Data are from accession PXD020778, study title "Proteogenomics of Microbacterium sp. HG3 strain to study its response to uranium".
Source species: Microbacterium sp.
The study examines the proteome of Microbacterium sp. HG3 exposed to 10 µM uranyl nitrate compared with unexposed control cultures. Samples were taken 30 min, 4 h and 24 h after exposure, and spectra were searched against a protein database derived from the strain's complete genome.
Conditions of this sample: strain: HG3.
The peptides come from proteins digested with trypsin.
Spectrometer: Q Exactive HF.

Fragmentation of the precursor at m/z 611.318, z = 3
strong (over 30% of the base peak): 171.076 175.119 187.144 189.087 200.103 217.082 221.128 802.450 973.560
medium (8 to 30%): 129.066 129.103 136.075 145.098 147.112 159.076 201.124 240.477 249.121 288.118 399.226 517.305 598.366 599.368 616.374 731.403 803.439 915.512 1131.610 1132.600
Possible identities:
#1 TDAQATLDTIADVVKDR (0.99)
Chemical formula: C76H130N22O30
Calculated mass: 1830.9323 Da
Bonds covered: 9 of 16
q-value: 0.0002
Precursor neutral mass: 1830.932 Da
Ions assigned: 175.119 = y1 | 189.087 = a2 | 200.103 = int AQ | 217.082 = b2 | 288.118 = b3 | 399.226 = int IADV | 517.305 = y4 | 598.366 = y5-H2O | 616.374 = y5 | 731.403 = y6 | 802.450 = y7 | 915.512 = y8 | 1131.610 = y10